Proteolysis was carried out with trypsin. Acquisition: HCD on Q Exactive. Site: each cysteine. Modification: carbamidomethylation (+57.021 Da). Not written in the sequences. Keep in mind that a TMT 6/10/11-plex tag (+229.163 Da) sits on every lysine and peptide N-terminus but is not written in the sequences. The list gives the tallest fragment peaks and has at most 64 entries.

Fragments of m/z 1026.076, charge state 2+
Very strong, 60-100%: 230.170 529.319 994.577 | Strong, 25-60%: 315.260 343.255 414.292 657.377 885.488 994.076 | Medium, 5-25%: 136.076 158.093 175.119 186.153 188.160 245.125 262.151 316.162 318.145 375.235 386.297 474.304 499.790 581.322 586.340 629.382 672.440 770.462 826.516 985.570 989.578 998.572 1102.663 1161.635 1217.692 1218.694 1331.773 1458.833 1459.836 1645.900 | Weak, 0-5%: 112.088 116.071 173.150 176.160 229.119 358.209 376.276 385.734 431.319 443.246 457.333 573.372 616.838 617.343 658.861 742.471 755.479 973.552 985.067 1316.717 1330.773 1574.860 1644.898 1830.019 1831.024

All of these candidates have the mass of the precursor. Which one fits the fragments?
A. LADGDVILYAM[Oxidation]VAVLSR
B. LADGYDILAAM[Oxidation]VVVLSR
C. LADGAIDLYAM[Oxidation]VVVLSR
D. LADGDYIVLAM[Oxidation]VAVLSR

LADGAIDLYAM[Oxidation]VVVLSR, candidate C. b and y ions matched in the spectrum: 8 for A, 11 for B, 15 for C and 8 for D.

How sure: 99%
Fragment ions: y1 (175.119) | y2 (262.151) | y3 (375.235) | y4 (474.304) | y5 (573.372) | y6 (672.440) | b1 (343.255) | b2 (414.292) | b3 (529.319) | b4 (586.340) | b5 (657.377) | b6 (770.462) | b7 (885.488) | b8 (998.572) | b9 (1161.635) | y1-NH3 (158.093) | y2-NH3 (245.125) | y3-NH3 (358.209) | y7-CH4SO (755.479) | y8-CH4SO (826.516) | y9-CH4SO (989.578) | y10-CH4SO (1102.663) | y11-CH4SO (1217.692) | y12-CH4SO (1330.773) | y14-CH4SO (1458.833) | y16-CH4SO (1644.898) | a1 (315.260) | a2 (386.297) | a5 (629.382) | a6 (742.471) | precursor-CH4SO^2 (994.076) | int. ID (229.119) | R-NH3 immonium (112.088) | Y immonium (136.076) | tag ion (230.170) | precursor-CH4SO^2+i (994.577) | y11-CH4SO+i (1218.694) | y12-CH4SO+i (1331.773) | y14-CH4SO+i (1459.836) | y16-CH4SO+i (1645.900)